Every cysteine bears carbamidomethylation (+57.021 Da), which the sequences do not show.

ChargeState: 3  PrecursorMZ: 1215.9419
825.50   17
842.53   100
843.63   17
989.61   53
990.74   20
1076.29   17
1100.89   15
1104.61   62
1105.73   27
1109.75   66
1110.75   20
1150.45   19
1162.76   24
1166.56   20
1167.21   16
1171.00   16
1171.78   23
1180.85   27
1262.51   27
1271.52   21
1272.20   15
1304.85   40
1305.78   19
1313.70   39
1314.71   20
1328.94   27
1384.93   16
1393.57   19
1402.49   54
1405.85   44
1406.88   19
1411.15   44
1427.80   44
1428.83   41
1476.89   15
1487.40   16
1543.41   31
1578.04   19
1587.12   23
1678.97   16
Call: HNIGQTSSPDIYNPQAGSVTTATSLDFPALSWLR picked at isotope +1 [medium, 70%]; HNIGQTSSPDIYN(+0.98)PQAGSVTTATSLDFPALSWLR [very low, 10%]; HNIGQTSSPDIYNPQ(+0.98)AGSVTTATSLDFPALSWLR [very low, 5%]; something else [very low, 15%]
Precursor neutral mass: 3644.804 Da (M+1 peak)
Fragment assignments, assuming the first: [(825.50, "b(8)"), (842.53, "y(7)"), (843.63, "y(7) isotope"), (989.61, "y(8)"), (990.74, "y(8) isotope"), (1076.29, "b(21)-H2O²⁺"), (1100.89, "y(21)-H2O²⁺"), (1104.61, "y(9)"), (1105.73, "y(9) isotope"), (1109.75, "y(21)²⁺"), (1166.56, "y(22)²⁺"), (1171.00, "b(23)²⁺"), (1271.52, "b(25)²⁺"), (1304.85, "y(11) or y(24)²⁺"), (1313.70, "b(12)"), (1314.71, "b(12) isotope"), (1328.94, "b(26)²⁺"), (1402.49, "b(27)²⁺"), (1405.85, "y(12)"), (1406.88, "y(12) isotope"), (1411.15, "y(26)²⁺"), (1427.80, "b(13)"), (1428.83, "b(13) isotope"), (1476.89, "y(13)"), (1578.04, "y(14) or b(31)-NH3²⁺"), (1678.97, "y(15)")]

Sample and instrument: Recorded for this sample: organism: Mus musculus gut microbiota; material: stool; treatment: 15N-labelled diet; mixture: labelled sample plus unlabelled day 0 reference. Enzymatic digestion was performed using trypsin. Instrument: LTQ Orbitrap Elite, CID. Low-resolution MS/MS; allow 0.5 m/z on fragment masses.